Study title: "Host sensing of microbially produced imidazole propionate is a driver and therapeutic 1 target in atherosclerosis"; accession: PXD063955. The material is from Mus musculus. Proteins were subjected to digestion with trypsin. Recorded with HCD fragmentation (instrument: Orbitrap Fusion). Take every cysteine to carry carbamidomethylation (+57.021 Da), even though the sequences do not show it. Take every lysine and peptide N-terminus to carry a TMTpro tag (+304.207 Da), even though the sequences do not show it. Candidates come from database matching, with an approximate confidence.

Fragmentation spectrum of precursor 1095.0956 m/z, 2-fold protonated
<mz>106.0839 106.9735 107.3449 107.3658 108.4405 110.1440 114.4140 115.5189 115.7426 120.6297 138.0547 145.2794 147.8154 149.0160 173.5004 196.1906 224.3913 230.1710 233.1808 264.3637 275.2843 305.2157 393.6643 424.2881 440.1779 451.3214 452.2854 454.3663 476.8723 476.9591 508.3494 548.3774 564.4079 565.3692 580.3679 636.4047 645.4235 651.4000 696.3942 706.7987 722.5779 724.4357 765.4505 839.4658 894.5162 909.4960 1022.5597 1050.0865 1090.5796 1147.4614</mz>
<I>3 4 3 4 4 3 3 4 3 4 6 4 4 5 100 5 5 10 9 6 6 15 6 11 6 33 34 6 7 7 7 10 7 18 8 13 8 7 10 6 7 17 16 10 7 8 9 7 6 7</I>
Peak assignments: y(1) 451.3214; y(2) 564.4079; y(3) 724.4357; y(4) 839.4658; b(1) 452.2854; b(2) 565.3692; b(3) 636.4047; b(4) 765.4505; a(1) 424.2881; whole tag 305.2157
Plausible peptides:
  FLAEQQSEIDCLK	99%
Modifications: only the fixed ones | Theoretical neutral mass: 2188.1695 Da | Bonds covered: 8 of 12 | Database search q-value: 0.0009 | Protein's organism: Mus musculus | Measured neutral mass: 2188.177 Da | Residues the ladder does not order: Q5-I9